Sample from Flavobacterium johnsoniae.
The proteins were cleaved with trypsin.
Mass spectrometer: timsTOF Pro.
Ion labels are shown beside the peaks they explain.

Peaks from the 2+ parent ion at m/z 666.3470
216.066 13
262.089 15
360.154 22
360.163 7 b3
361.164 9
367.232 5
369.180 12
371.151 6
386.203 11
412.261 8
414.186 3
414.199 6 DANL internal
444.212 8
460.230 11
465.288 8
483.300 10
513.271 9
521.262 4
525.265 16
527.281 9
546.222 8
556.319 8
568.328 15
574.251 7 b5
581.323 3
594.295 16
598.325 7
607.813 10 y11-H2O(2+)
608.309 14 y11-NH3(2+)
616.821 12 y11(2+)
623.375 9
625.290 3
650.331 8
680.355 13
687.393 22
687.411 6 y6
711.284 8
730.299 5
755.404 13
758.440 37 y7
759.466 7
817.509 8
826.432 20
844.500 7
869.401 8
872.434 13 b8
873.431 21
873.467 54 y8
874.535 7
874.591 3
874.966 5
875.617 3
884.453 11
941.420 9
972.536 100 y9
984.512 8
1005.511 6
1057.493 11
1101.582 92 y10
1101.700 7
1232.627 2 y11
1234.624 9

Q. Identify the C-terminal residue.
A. K (lysine).

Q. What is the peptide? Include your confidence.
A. VMEVDANLLAEK (confidence 99%)

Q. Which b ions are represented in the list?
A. b3, b5 and b8.

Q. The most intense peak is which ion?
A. The annotation at m/z 972.536 is y9, which stands for the last 9 residues (VDANLLAEK), charge 1+.